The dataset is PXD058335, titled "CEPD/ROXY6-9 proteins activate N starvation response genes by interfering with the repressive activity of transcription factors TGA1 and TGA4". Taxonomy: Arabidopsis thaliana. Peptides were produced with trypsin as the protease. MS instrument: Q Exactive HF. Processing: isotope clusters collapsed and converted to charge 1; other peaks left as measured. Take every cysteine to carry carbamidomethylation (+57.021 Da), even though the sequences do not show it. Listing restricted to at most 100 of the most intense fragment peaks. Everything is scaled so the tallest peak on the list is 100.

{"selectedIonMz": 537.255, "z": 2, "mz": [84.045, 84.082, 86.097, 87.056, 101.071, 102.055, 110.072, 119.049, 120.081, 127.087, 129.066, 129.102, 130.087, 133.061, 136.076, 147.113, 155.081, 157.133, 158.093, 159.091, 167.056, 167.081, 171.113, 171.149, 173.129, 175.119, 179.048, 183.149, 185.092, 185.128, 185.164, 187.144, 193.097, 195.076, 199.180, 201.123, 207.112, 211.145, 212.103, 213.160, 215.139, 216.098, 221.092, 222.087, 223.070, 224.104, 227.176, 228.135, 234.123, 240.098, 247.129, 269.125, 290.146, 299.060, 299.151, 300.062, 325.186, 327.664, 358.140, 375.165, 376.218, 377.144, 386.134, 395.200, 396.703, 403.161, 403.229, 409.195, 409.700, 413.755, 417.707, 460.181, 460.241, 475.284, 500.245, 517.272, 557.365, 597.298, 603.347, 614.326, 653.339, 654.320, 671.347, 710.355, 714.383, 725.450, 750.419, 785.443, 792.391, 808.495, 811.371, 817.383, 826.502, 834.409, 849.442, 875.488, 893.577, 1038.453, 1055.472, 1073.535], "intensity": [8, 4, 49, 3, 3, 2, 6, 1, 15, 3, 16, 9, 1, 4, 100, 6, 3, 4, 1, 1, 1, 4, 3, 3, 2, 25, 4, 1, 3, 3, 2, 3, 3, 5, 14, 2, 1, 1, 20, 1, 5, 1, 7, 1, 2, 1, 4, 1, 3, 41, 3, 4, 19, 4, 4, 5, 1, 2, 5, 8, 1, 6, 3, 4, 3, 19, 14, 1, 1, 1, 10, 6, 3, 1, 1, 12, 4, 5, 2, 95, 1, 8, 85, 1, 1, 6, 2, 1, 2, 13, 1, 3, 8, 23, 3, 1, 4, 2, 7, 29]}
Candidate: (pyro)-QQYGPNLDR
Chance of being right: 0.99
Mods: cyclisation to pyroglutamate on the N-terminus
Share of listed intensity explained: 69%
Bonds covered: 7 of 8
Neutral mass: 1072.495 Da
Residues whose order the peaks leave open: Q1-Q2
Peaks accounted for:
84.045,a1
86.097,immonium L/I
87.056,immonium N
101.071,immonium Q
127.087,int. GP-CO
136.076,immonium Y
155.081,int. GP
158.093,y1-NH3
175.119,y1
193.097,int. YG-CO
212.103,a2
221.092,int. YG
222.087,b2-H2O
223.070,b2-NH3
228.135,int. NL
240.098,b2
269.125,int. GPN
290.146,y2
299.151,y5-NH3^2+
325.186,int. PNL
327.664,y6-NH3^2+
375.165,a3
386.134,b3-NH3
403.161,b3
403.229,y3
409.195,y7-NH3^2+
409.700,y7-NH3^2+ iso1
417.707,y7^2+
460.181,b4
500.245,y4-NH3
517.272,y4
597.298,y5-NH3
614.326,y5
653.339,y6-H2O
654.320,y6-NH3
671.347,y6
817.383,y7-NH3
834.409,y7